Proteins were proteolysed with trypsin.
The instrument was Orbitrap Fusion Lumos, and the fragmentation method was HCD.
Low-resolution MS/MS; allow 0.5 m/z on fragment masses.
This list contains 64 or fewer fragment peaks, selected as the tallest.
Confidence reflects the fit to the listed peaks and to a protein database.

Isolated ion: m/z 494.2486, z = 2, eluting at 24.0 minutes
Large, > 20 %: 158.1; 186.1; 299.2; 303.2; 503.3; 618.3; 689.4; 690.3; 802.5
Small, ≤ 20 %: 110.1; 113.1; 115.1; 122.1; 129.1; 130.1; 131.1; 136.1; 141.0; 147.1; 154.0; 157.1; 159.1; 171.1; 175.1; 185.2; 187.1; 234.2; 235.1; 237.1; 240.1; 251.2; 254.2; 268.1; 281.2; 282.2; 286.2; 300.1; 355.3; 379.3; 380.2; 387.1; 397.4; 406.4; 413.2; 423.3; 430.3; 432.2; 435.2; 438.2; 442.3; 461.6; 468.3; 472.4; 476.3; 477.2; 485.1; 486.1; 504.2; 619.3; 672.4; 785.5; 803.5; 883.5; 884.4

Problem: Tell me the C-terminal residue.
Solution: That is arginine (R).

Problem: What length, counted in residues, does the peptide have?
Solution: A total of 9 residues.

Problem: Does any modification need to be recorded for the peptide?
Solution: No modification to report.

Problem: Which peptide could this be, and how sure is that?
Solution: GQLADAEQR - 0.99

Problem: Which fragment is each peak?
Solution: 175.1 y_1 +R, 303.2 y_2 +Q, 432.2 y_3 +E, 503.3 y_4 +A, 618.3 y_5 +D, 689.4 y_6 +A, 802.5 y_7 +L, 186.1 b_2 +GQ, 299.2 b_3 +L, 157.1 y_1-H2O, 286.2 y_2-NH3, 672.4 y_6-NH3, 281.2 b_3-H2O, 282.2 b_3-NH3, 468.3 b_5-NH3, 158.1 a_2, 504.2 y_4 M+1, 619.3 y_5 M+1, 690.3 y_6 M+1, 803.5 y_7 M+1

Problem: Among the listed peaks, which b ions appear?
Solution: b2 and b3.

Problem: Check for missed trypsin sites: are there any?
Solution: No, none.